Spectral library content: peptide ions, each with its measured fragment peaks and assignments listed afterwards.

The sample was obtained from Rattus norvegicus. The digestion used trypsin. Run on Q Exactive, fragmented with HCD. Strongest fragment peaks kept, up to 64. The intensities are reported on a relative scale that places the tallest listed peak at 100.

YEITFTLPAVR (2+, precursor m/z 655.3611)
m/z 141.102 intensiteit 12
m/z 143.117 intensiteit 13
m/z 147.112 intensiteit 34
m/z 157.133 intensiteit 58
m/z 159.091 intensiteit 24
m/z 169.098 intensiteit 12
m/z 171.113 intensiteit 14
m/z 173.128 intensiteit 47
m/z 175.119 intensiteit 59 (y1)
m/z 183.113 intensiteit 14
m/z 183.148 intensiteit 14
m/z 185.092 intensiteit 11
m/z 185.128 intensiteit 47
m/z 185.164 intensiteit 35
m/z 187.144 intensiteit 14
m/z 197.130 intensiteit 16
m/z 199.180 intensiteit 100
m/z 201.123 intensiteit 37
m/z 211.144 intensiteit 12
m/z 213.160 intensiteit 24
m/z 215.138 intensiteit 17
m/z 217.135 intensiteit 12
m/z 219.149 intensiteit 28
m/z 221.129 intensiteit 11
m/z 227.176 intensiteit 48
m/z 234.145 intensiteit 27
m/z 235.110 intensiteit 12
m/z 244.166 intensiteit 18
m/z 249.121 intensiteit 12
m/z 254.151 intensiteit 16
m/z 258.129 intensiteit 21
m/z 260.123 intensiteit 17
m/z 265.118 intensiteit 72 (a2)
m/z 286.121 intensiteit 21
m/z 288.121 intensiteit 19
m/z 293.113 intensiteit 94 (b2)
m/z 298.212 intensiteit 17
m/z 300.796 intensiteit 23
m/z 316.149 intensiteit 16
m/z 361.197 intensiteit 26
m/z 401.206 intensiteit 15
m/z 442.275 intensiteit 29 (y4)
m/z 529.273 intensiteit 16
m/z 573.298 intensiteit 71
m/z 634.478 intensiteit 11
m/z 716.321 intensiteit 14
m/z 740.365 intensiteit 13
m/z 795.398 intensiteit 26
m/z 796.389 intensiteit 20
m/z 803.481 intensiteit 50 (y7)
m/z 837.443 intensiteit 17
m/z 904.528 intensiteit 77 (y8)
m/z 905.520 intensiteit 29
m/z 907.483 intensiteit 17
m/z 908.476 intensiteit 23
m/z 909.479 intensiteit 27
m/z 910.469 intensiteit 14
m/z 1017.609 intensiteit 46 (y9)
m/z 1021.562 intensiteit 19
m/z 1022.544 intensiteit 17
m/z 1023.561 intensiteit 40
m/z 1033.432 intensiteit 14
m/z 1154.609 intensiteit 34
m/z 1334.573 intensiteit 14
Confidence: 99%

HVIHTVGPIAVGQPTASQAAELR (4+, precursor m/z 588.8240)
m/z 147.113 intensiteit 30
m/z 155.082 intensiteit 25
m/z 158.093 intensiteit 21 (y1-NH3)
m/z 159.092 intensiteit 38
m/z 171.113 intensiteit 55
m/z 173.129 intensiteit 15
m/z 175.119 intensiteit 100 (y1)
m/z 181.097 intensiteit 55
m/z 183.150 intensiteit 25
m/z 186.089 intensiteit 14
m/z 199.109 intensiteit 35
m/z 199.182 intensiteit 22
m/z 201.124 intensiteit 14
m/z 209.140 intensiteit 17 (a2)
m/z 227.177 intensiteit 15
m/z 233.166 intensiteit 15
m/z 237.122 intensiteit 95
m/z 244.131 intensiteit 16
m/z 244.167 intensiteit 27
m/z 246.185 intensiteit 15
m/z 252.136 intensiteit 17
m/z 264.136 intensiteit 23
m/z 282.146 intensiteit 61
m/z 282.179 intensiteit 14 (int PIA)
m/z 288.202 intensiteit 53 (y2)
m/z 296.198 intensiteit 15
m/z 300.154 intensiteit 42
m/z 300.803 intensiteit 26
m/z 343.698 intensiteit 23
m/z 344.169 intensiteit 20
m/z 371.195 intensiteit 33
m/z 373.188 intensiteit 16
m/z 391.199 intensiteit 19
m/z 409.283 intensiteit 21
m/z 417.249 intensiteit 15 (y3)
m/z 421.240 intensiteit 14 (b8^2)
m/z 424.224 intensiteit 31
m/z 442.228 intensiteit 86
m/z 463.784 intensiteit 28
m/z 477.777 intensiteit 43 (b9^2)
m/z 488.282 intensiteit 47 (y4)
m/z 513.301 intensiteit 68 (b10^2)
m/z 522.278 intensiteit 15 (y10^2)
m/z 532.306 intensiteit 17
m/z 544.286 intensiteit 18
m/z 553.280 intensiteit 54
m/z 559.319 intensiteit 76 (y5)
m/z 561.304 intensiteit 53
m/z 563.333 intensiteit 17
m/z 570.328 intensiteit 19
m/z 571.290 intensiteit 90
m/z 572.307 intensiteit 20
m/z 628.278 intensiteit 17
m/z 670.361 intensiteit 15 (y6-NH3)
m/z 686.383 intensiteit 88
m/z 716.330 intensiteit 20
m/z 740.378 intensiteit 36
m/z 747.412 intensiteit 24 (y15-H2O^2)
m/z 774.412 intensiteit 87 (y7)
m/z 845.450 intensiteit 80 (y8)
m/z 892.406 intensiteit 25
m/z 946.498 intensiteit 31 (y9)
m/z 1025.556 intensiteit 53 (y10-H2O)
m/z 1043.550 intensiteit 84 (y10)
Confidence: 99%

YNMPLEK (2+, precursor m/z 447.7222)
m/z 141.065 intensiteit 11
m/z 143.118 intensiteit 30
m/z 147.044 intensiteit 9
m/z 147.113 intensiteit 72 (y1)
m/z 149.023 intensiteit 11
m/z 157.097 intensiteit 10
m/z 159.077 intensiteit 10
m/z 159.092 intensiteit 12
m/z 167.056 intensiteit 10
m/z 169.134 intensiteit 13
m/z 171.113 intensiteit 32
m/z 171.149 intensiteit 45
m/z 175.120 intensiteit 33
m/z 183.113 intensiteit 9
m/z 183.150 intensiteit 26
m/z 185.164 intensiteit 12
m/z 187.072 intensiteit 11
m/z 187.144 intensiteit 66
m/z 197.129 intensiteit 44
m/z 198.059 intensiteit 19
m/z 199.145 intensiteit 15
m/z 211.145 intensiteit 26
m/z 215.139 intensiteit 43
m/z 228.135 intensiteit 41
m/z 233.092 intensiteit 49
m/z 240.135 intensiteit 10
m/z 243.134 intensiteit 11
m/z 248.161 intensiteit 22
m/z 258.145 intensiteit 38 (y2-H2O)
m/z 260.197 intensiteit 11
m/z 261.087 intensiteit 25 (b2-NH3)
m/z 276.155 intensiteit 34 (y2)
m/z 278.114 intensiteit 53 (b2)
m/z 284.172 intensiteit 17
m/z 300.806 intensiteit 9
m/z 316.129 intensiteit 14
m/z 340.188 intensiteit 38 (int PLE)
m/z 342.184 intensiteit 9 (int MPL)
m/z 343.017 intensiteit 10
m/z 355.208 intensiteit 11
m/z 359.029 intensiteit 16
m/z 361.026 intensiteit 49
m/z 375.176 intensiteit 13
m/z 389.239 intensiteit 14 (y3)
m/z 466.264 intensiteit 9
m/z 468.285 intensiteit 16 (y4-H2O)
m/z 471.226 intensiteit 11 (int MPLE)
m/z 486.292 intensiteit 100 (y4)
m/z 532.324 intensiteit 11
m/z 539.291 intensiteit 20
m/z 581.290 intensiteit 15
m/z 599.324 intensiteit 12 (y5-H2O)
m/z 615.383 intensiteit 10
m/z 616.378 intensiteit 10
m/z 617.334 intensiteit 48 (y5)
m/z 626.358 intensiteit 20
m/z 652.318 intensiteit 30
m/z 653.338 intensiteit 11
m/z 678.363 intensiteit 10
m/z 679.369 intensiteit 34
m/z 697.404 intensiteit 28
m/z 714.346 intensiteit 27 (y6-NH3)
m/z 731.375 intensiteit 38 (y6)
m/z 749.339 intensiteit 17
Confidence: 99%

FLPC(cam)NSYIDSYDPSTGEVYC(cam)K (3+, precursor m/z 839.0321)
m/z 147.113 intensiteit 23 (y1)
m/z 157.097 intensiteit 15
m/z 159.113 intensiteit 30
m/z 173.129 intensiteit 10
m/z 175.119 intensiteit 22
m/z 185.092 intensiteit 17
m/z 185.165 intensiteit 42
m/z 187.072 intensiteit 9
m/z 187.109 intensiteit 13
m/z 199.180 intensiteit 9
m/z 201.123 intensiteit 13
m/z 203.067 intensiteit 10
m/z 212.409 intensiteit 11
m/z 212.429 intensiteit 16
m/z 213.160 intensiteit 38
m/z 215.140 intensiteit 14
m/z 223.107 intensiteit 17
m/z 226.119 intensiteit 14
m/z 227.176 intensiteit 9
m/z 227.801 intensiteit 7
m/z 231.499 intensiteit 9
m/z 233.165 intensiteit 25 (a2)
m/z 240.135 intensiteit 8
m/z 243.137 intensiteit 11
m/z 246.157 intensiteit 23
m/z 251.101 intensiteit 13
m/z 258.090 intensiteit 13
m/z 259.722 intensiteit 8
m/z 261.159 intensiteit 16 (b2)
m/z 279.097 intensiteit 22
m/z 283.143 intensiteit 9
m/z 285.134 intensiteit 20
m/z 300.804 intensiteit 21
m/z 301.128 intensiteit 9
m/z 301.188 intensiteit 34
m/z 307.143 intensiteit 28 (y2)
m/z 326.245 intensiteit 9
m/z 339.824 intensiteit 8
m/z 366.137 intensiteit 11
m/z 372.135 intensiteit 16 (int PC(cam)N)
m/z 459.163 intensiteit 11 (int PC(cam)NS)
m/z 470.207 intensiteit 19 (y3)
m/z 481.160 intensiteit 16 (int DSYD)
m/z 520.739 intensiteit 16 (y9^2)
m/z 569.274 intensiteit 14 (y4)
m/z 586.316 intensiteit 11
m/z 622.235 intensiteit 10
m/z 755.338 intensiteit 28 (y6)
m/z 831.423 intensiteit 33
m/z 850.336 intensiteit 23
m/z 856.383 intensiteit 31 (y7)
m/z 882.385 intensiteit 12 (b7)
m/z 932.468 intensiteit 13
m/z 943.415 intensiteit 26 (y8)
m/z 1022.452 intensiteit 12 (y9-H2O)
m/z 1040.473 intensiteit 100 (y9)
m/z 1155.494 intensiteit 21 (y10)
m/z 1215.481 intensiteit 10
m/z 1216.481 intensiteit 12
m/z 1228.635 intensiteit 10
m/z 1321.580 intensiteit 10
m/z 2316.288 intensiteit 9
Confidence: 99%